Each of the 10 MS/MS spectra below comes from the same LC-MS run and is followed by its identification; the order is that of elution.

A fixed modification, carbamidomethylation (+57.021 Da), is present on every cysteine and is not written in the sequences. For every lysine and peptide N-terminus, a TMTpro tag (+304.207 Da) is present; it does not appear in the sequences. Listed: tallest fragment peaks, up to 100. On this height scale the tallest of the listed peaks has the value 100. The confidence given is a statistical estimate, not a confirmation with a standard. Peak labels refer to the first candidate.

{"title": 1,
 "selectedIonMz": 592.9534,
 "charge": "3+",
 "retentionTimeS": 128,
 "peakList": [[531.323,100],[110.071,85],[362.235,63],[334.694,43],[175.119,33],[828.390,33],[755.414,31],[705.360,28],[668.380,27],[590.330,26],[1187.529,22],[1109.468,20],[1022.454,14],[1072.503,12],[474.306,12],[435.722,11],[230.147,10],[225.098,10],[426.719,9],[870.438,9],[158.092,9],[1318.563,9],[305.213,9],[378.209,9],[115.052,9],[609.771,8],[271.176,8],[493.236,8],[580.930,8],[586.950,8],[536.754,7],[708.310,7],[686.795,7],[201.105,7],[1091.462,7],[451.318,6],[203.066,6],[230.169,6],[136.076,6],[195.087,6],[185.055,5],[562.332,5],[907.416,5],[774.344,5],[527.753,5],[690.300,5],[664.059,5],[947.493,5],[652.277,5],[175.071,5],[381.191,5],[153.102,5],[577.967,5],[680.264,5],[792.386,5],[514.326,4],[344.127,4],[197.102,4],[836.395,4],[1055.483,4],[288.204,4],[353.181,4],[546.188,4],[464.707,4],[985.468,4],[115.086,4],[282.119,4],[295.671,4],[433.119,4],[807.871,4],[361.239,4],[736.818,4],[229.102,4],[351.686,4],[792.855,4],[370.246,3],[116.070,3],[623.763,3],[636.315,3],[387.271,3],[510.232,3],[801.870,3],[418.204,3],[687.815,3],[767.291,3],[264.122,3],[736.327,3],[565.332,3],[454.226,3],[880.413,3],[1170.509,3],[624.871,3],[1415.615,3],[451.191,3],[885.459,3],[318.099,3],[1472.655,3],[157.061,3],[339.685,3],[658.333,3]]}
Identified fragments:
175.119  y1 +R
288.204  y2 +L
387.271  y3 +V
474.306  y4 +S
531.323  y5 +G
668.380  y6 +H
334.694  y6^2+
755.414  y7 +S
378.209  y7^2+
870.438  y8 +D
435.722  y8^2+
985.468  y9 +D
493.236  y9^2+
1072.503  y10 +S
536.754  y10^2+
1187.529  y11 +D
1318.563  y12 +M
1415.615  y13 +P
708.310  y13^2+
362.235  b1 +G
590.330  b3 +PM
705.360  b4 +D
792.386  b5 +S
907.416  b6 +D
1022.454  b7 +D
1109.468  b8 +S
623.763  b9^2+ +H
652.277  b10^2+ +G
801.870  b13^2+ +SVL
158.092  y1-17
271.176  y2-17
370.246  y3-17
426.719  y8-18^2+
1055.483  y10-17
527.753  y10-18^2+
1170.509  y11-17
1091.462  b8-18
686.795  b11-18^2+
736.327  b12-18^2+
792.855  b13-18^2+
562.332  a3
586.950  precursor-18^3+
175.071  int DS-28
185.055  int DS-18
195.087  int HG
197.102  int SH-28
201.105  int PM-28
203.066  int DS
225.098  int SH
229.102  int PM
282.119  int SHG
344.127  int PMD
433.119  int DSDD
546.188  int PMDSD
110.071  immonium H
305.213  cleaved tag
Assignment: GPMDSDDSHGSVLR
Assignment confidence: 99%
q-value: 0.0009
Protein match: ATP-dependent (S)-NAD(P)H-hydrate dehydratase (NAXD, Q8IW45)
Measured neutral mass: 1775.838 Da
Order not fixed by the main ion series: none

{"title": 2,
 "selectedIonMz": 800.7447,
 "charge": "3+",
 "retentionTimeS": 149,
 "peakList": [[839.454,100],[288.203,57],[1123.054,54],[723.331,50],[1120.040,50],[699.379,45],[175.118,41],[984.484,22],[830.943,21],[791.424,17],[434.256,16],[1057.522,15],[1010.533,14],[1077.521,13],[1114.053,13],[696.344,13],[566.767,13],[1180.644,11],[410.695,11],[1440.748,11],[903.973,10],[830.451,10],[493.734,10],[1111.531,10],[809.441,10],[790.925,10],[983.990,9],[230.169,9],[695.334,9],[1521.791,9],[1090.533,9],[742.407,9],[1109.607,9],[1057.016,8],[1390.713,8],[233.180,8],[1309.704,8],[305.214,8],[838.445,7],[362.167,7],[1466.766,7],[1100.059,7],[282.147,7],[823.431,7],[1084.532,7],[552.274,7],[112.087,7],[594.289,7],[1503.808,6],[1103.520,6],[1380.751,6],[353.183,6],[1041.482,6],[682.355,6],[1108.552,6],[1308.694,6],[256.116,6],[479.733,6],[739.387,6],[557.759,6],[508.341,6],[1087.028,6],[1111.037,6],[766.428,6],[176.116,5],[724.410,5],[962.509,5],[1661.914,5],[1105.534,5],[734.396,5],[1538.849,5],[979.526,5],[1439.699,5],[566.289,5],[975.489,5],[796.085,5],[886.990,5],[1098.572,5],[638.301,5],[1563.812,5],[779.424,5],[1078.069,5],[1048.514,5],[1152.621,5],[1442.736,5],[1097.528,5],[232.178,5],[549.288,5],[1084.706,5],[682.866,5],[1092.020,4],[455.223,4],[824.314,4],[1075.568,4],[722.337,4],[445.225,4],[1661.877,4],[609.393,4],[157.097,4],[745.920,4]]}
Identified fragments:
175.118  y1 +R
288.203  y2 +I
699.379  y6
742.407  y15^2+
790.925  y16^2+ +P
839.454  y17^2+ +P
903.973  y18^2+ +E
983.990  y19^2+ +C
434.256  b1 +E
594.289  b2 +C
723.331  b3 +E
1057.016  b18^2+
682.355  y6-17
838.445  y7-17
1010.533  y9-17
1109.607  y10-17
1180.644  y11-17
1308.694  y13-17
1466.766  y15-17
1563.812  y16-17
830.451  y17-18^2+
830.943  y17-17^2+
975.489  y19-17^2+
1048.514  b18-17^2+
566.289  a2
695.334  a3
282.147  int PPS
353.183  int PPSA
455.223  int PSAGAA
112.087  immonium R-17
305.214  cleaved tag
791.424  y16^2+ iso1
984.484  y19^2+ iso1
1057.522  b18^2+ iso1
1309.704  y13-17 iso1
Assignment: ECEPPSAGAAVTARPGQEIR
Assignment confidence: 90%
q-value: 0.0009
Protein match: Endoplasmic reticulum junction formation protein lunapark (LNPK, Q9C0E8)
Measured neutral mass: 2399.212 Da
Order not fixed by the main ion series: S6-R14, P15-E18

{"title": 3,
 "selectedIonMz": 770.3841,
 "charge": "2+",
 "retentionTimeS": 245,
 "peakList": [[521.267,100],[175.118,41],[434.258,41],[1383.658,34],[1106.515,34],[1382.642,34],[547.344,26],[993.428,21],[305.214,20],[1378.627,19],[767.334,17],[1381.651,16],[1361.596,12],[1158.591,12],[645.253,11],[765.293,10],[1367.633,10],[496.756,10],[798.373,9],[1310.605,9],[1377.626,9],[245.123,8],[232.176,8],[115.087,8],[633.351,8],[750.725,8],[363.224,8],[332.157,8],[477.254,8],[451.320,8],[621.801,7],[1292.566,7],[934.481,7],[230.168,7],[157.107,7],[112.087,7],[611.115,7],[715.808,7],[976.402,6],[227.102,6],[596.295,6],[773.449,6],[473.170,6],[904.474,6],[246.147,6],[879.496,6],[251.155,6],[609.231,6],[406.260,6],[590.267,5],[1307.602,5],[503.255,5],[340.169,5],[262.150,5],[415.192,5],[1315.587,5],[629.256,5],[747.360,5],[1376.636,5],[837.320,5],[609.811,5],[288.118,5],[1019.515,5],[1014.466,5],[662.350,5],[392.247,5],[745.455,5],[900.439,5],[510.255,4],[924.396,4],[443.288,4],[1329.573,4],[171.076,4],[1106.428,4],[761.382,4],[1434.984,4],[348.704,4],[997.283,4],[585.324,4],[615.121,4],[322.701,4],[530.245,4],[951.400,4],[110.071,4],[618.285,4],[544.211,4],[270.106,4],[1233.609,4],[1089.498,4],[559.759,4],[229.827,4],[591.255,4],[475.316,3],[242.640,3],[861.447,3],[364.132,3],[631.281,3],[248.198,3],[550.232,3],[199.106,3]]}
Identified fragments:
175.118  y1 +R
262.150  y2 +S
521.267  y5 +ATS
767.334  y7 +MD
993.428  y9 +PE
1106.515  y10 +L
434.258  b1 +E
547.344  b2 +L
904.474  b5 +PEM
1019.515  b6 +D
157.107  y1-18
245.123  y2-17
332.157  y3-17
503.255  y5-18
618.285  y6-18
976.402  y9-17
1089.498  y10-17
406.260  a1
761.382  precursor-18^2+
270.106  int DAT-18
288.118  int DAT
473.170  int PEMD
645.253  int PEMDAT
112.087  immonium R-17
305.214  cleaved tag
Assignment: ELPEMDATSSR
Assignment confidence: 99%
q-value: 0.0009
Protein match: C-Jun-amino-terminal kinase-interacting protein 3 (MAPK8IP3, Q9UPT6)
Measured neutral mass: 1538.754 Da
Order not fixed by the main ion series: P3-E4, A7-S9

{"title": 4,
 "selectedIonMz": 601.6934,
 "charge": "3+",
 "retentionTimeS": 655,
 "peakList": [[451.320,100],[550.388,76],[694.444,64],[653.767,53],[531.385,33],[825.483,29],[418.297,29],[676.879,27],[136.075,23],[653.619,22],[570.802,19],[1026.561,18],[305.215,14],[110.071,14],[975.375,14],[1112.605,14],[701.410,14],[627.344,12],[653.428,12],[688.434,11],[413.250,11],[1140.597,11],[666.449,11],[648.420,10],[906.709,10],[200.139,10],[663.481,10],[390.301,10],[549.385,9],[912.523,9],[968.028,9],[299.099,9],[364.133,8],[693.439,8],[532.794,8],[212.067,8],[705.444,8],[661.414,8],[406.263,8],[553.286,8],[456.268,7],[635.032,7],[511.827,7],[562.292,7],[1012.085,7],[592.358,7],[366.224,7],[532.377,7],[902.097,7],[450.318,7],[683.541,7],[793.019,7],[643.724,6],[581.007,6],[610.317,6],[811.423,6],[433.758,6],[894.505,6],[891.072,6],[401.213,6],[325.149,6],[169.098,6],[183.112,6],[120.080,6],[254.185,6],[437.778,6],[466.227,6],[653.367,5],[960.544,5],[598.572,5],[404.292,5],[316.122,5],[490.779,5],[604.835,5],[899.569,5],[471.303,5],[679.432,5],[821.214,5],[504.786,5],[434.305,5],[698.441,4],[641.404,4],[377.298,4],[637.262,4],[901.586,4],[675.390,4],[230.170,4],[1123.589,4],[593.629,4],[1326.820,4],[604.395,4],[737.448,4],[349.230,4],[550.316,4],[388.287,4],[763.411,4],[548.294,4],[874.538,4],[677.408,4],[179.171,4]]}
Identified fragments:
451.320  y1 +K
550.388  y2 +V
663.481  y3 +L
418.297  b1 +I
531.385  b2 +L
694.444  b3 +Y
825.483  b4 +M
912.523  b5 +S
1026.561  b6 +N
1140.597  b7 +N
532.377  y2-18
874.538  y5-17
894.505  b5-18
1123.589  b7-17
390.301  a1
666.449  a3
1112.605  a7
316.122  int SNN
136.075  immonium Y
305.215  cleaved tag
Assignment: ILYMSNNLVK
Assignment confidence: 99%
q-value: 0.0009
Protein match: Dynein axonemal light chain 1 (DNAL1, Q4LDG9)
Measured neutral mass: 1802.058 Da
Order not fixed by the main ion series: none

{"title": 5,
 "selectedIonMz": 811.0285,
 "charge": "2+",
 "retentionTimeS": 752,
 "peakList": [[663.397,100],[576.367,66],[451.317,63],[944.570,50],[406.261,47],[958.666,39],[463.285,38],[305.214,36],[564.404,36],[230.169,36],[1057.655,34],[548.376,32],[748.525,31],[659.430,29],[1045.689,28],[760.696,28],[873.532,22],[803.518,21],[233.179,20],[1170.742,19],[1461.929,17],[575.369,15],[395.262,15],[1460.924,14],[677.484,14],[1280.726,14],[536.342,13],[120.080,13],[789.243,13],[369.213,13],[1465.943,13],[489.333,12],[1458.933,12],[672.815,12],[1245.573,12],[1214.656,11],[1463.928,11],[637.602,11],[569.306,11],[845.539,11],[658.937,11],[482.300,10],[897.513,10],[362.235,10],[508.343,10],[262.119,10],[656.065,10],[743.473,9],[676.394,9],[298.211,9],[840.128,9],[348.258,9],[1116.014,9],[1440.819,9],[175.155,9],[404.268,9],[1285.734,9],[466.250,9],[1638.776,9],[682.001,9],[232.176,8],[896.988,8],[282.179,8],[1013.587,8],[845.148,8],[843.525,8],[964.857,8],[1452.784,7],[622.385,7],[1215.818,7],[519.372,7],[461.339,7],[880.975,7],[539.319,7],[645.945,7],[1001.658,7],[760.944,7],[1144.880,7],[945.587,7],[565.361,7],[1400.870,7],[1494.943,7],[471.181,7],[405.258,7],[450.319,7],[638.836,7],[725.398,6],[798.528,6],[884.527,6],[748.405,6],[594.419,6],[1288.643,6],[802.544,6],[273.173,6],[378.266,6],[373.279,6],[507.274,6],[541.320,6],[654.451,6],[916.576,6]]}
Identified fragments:
451.317  y1 +K
564.404  y2 +I
677.484  y3 +L
748.525  y4 +A
958.666  y6 +PL
1045.689  y7 +S
406.261  b1 +T
463.285  b2 +G
576.367  b3 +I
663.397  b4 +S
873.532  b6 +PL
944.570  b7 +A
1057.655  b8 +L
1170.742  b9 +I
378.266  a1
548.376  a3
845.539  a6
916.576  a7
282.179  int PLA
298.211  int LAL
369.213  int SPLA
395.262  int PLAL
305.214  cleaved tag
Assignment: TGISPLALIK
Assignment confidence: 99%
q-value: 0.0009
Protein match: Apolipoprotein B-100 (APOB, P04114)
Measured neutral mass: 1620.042 Da
Order not fixed by the main ion series: P5-L6

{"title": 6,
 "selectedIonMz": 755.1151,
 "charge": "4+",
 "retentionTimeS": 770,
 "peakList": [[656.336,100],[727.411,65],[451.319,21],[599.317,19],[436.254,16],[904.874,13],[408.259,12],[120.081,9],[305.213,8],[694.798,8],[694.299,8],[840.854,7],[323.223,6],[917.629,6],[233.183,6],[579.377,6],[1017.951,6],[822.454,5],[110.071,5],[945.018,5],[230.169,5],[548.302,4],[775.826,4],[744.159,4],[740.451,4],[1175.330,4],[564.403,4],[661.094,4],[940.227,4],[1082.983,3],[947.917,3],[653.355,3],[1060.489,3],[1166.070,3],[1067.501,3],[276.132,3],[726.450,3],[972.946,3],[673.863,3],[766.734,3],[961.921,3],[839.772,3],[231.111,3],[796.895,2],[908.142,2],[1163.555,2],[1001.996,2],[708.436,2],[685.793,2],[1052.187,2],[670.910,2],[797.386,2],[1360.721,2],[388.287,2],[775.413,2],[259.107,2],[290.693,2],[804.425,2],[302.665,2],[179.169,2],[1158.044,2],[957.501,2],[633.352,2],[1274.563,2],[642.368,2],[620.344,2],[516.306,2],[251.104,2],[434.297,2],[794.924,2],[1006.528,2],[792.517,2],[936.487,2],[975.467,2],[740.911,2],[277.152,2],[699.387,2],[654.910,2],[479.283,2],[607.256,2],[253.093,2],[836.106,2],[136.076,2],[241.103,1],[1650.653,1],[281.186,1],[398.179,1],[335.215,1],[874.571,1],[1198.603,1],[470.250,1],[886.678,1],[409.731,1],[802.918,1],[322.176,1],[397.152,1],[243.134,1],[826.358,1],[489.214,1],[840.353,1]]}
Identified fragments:
451.319  y1 +K
579.377  y2 +Q
726.450  y3 +F
548.302  b2 +QD
694.299  b9^2+
775.826  b10^2+ +Y
840.353  b11^2+ +E
904.874  b12^2+ +E
1017.951  b14^2+ +IL
434.297  y1-17
708.436  y3-18
685.793  b9-17^2+
110.071  immonium H
120.081  immonium F
136.076  immonium Y
305.213  cleaved tag
694.798  b9^2+ iso1
Assignment: QDLDDDEHDYEEILEQFQK
Assignment confidence: 99%
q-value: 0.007
Protein match: Protein THEMIS2 (THEMIS2, Q5TEJ8)
Measured neutral mass: 3016.431 Da
Order not fixed by the main ion series: Q1-D2, L3-D9, E15-Q16

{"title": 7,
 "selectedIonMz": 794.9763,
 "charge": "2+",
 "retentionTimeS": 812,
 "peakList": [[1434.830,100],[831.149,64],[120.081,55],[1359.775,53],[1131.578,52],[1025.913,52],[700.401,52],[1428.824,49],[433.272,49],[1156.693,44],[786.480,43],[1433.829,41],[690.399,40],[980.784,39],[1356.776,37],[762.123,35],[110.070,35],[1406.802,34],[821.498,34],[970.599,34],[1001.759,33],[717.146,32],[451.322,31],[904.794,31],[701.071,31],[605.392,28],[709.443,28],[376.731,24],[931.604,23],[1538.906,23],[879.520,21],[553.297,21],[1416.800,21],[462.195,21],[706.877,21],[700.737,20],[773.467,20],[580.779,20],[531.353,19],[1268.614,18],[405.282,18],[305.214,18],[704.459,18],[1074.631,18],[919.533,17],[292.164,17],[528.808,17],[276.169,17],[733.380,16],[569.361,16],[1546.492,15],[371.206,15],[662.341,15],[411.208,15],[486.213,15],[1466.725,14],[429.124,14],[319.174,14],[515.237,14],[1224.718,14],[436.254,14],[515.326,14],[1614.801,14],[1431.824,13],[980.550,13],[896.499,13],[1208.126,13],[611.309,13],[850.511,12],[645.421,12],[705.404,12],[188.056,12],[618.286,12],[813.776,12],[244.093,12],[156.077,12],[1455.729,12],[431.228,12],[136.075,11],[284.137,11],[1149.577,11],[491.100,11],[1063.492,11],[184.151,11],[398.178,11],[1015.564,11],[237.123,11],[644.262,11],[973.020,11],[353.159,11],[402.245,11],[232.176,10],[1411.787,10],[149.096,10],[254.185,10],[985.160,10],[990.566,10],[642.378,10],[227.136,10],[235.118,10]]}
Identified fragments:
402.245  y4
515.326  y5 +L
786.480  y8 +LTG
970.599  y10 +AL
1156.693  y11 +W
433.272  b1 +Q
690.399  b3 +WA
1074.631  b7
405.282  a1
305.214  cleaved tag
Assignment: QWALLTGLVGAR
Assignment confidence: 90%
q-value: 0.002
Protein match: Spectrin beta chain, non-erythrocytic 4 (SPTBN4, Q9H254)
Measured neutral mass: 1587.938 Da
Order not fixed by the main ion series: L5-G7, V9-R12

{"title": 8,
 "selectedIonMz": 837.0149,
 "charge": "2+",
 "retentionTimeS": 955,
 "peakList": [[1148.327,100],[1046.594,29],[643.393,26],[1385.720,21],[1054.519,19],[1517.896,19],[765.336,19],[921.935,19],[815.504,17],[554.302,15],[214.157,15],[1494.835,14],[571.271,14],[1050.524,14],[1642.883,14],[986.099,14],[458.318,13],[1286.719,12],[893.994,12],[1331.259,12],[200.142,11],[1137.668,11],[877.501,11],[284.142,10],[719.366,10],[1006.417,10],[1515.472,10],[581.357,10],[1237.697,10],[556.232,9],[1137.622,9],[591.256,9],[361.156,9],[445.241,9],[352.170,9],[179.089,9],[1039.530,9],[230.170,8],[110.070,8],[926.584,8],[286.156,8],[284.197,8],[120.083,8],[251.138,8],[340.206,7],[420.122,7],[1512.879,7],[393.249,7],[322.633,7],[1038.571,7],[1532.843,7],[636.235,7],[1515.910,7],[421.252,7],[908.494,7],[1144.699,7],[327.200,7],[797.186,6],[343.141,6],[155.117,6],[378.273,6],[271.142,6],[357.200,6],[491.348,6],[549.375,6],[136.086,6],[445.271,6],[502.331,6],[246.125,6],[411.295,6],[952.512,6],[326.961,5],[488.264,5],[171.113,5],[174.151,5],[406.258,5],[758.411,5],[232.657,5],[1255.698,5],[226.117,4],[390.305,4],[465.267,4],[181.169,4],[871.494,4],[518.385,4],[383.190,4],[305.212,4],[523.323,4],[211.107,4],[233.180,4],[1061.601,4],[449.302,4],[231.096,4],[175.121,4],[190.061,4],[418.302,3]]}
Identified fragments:
175.121  y1 +R
643.393  y5
758.411  y6 +D
871.494  y7 +L
406.258  b1 +T
1144.699  b8
286.156  y2-17
1137.668  y10-17
378.273  a1
491.348  a2
305.212  cleaved tag
Assignment: TLAVLLDNILQR
Assignment confidence: 90%
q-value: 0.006
Protein match: Alpha-1,6-mannosylglycoprotein 6-beta-N-acetylglucosaminyltransferase A (MGAT5, Q09328)
Measured neutral mass: 1672.015 Da
Order not fixed by the main ion series: L2-L5, I9-Q11

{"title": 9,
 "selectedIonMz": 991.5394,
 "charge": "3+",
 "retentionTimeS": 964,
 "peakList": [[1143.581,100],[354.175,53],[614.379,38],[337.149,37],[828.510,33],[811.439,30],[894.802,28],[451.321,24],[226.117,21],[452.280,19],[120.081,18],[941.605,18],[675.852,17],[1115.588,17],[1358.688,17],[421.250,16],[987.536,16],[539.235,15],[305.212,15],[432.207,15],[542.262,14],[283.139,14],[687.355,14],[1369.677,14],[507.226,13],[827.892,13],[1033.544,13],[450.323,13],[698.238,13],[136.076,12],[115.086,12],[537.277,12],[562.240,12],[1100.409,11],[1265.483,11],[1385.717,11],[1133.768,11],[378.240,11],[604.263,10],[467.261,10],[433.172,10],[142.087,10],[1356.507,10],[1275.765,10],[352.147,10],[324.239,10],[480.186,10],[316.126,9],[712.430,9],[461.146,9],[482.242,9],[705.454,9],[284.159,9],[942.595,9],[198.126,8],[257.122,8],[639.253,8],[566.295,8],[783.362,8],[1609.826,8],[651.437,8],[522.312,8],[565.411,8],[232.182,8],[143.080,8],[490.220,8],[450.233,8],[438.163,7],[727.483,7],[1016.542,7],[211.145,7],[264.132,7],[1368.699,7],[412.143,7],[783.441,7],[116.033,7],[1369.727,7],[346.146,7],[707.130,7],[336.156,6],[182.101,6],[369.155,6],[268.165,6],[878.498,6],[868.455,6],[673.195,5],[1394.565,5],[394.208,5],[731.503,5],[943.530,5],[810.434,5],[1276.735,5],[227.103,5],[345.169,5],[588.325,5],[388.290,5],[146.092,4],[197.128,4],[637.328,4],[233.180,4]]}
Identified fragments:
451.321  y1 +K
614.379  y2 +Y
828.510  y4 +TL
941.605  y5 +L
1276.735  y8 +TYA
452.280  b1 +F
811.439  b4 +LMD
868.455  b5 +G
1143.581  b7 +FQ
1368.699  b9 +PQ
1609.826  b11 +QL
783.441  a4
1115.588  a7
336.156  int TYA
352.147  int STY
354.175  int QPQ
467.261  int PQQL
120.081  immonium F
136.076  immonium Y
305.212  cleaved tag
Assignment: FLMDGFQPQQLSTYALTLYK
Assignment confidence: 99%
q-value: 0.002
Measured neutral mass: 2971.596 Da
Order not fixed by the main ion series: L2-D4, F6-Q7, P8-Q9, Q10-L11, T13-A15, T17-L18

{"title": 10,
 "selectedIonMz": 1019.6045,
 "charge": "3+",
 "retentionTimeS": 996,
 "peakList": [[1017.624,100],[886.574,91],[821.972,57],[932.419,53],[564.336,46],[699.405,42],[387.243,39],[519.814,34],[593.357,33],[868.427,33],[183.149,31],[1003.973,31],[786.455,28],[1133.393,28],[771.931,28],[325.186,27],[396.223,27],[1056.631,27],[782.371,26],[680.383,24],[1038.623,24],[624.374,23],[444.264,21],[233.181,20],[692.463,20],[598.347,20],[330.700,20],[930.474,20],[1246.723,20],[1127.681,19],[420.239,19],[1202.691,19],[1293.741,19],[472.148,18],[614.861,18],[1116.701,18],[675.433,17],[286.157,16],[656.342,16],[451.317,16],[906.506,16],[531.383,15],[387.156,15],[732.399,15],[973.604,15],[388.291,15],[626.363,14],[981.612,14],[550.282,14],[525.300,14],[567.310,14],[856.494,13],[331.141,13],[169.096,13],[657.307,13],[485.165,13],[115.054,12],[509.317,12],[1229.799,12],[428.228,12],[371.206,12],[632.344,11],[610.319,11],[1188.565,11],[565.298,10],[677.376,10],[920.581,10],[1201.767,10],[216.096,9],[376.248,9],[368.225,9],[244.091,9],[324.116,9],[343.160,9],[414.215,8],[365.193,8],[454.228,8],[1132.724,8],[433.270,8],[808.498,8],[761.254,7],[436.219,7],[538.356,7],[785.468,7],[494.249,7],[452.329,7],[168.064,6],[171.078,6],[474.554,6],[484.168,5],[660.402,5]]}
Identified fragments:
451.317  y1 +K
692.463  y3 +QL
920.581  y5 +ID
1017.624  y6 +P
509.317  y6^2+
1116.701  y7 +V
1229.799  y8 +L
433.270  b1 +Q
660.402  b3 +LN
886.574  b5 +LL
973.604  b6 +S
1246.723  b9 +TAT
675.433  y3-17
1056.631  b7-18
1127.681  b8-18
325.186  int PAVG
371.206  int AWL
396.223  int PAVGA
414.215  int VGAW
428.228  int GAWL
454.228  int PIDQ
Assignment: QLNLLSTATPAVGAWLVPIDQLK
Assignment confidence: 99%
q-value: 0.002
Protein match: Bridge-like lipid transfer protein family member 1 (BLTP1, Q2LD37)
Measured neutral mass: 3055.792 Da
Order not fixed by the main ion series: L2-N3, T7-T9, P10-W15, I19-D20, Q21-L22

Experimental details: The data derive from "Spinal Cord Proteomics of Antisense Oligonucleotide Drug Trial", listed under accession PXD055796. Material from Homo sapiens was analysed. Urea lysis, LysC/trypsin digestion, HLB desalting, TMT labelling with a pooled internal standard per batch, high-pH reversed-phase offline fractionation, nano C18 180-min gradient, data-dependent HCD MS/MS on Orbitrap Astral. Sample conditions: run type: fraction series; material: spinal cord tissue; extract: high-pH reversed-phase peptide fraction; fraction: 43. Proteolysis: trypsin. Measured on Orbitrap Astral (HCD).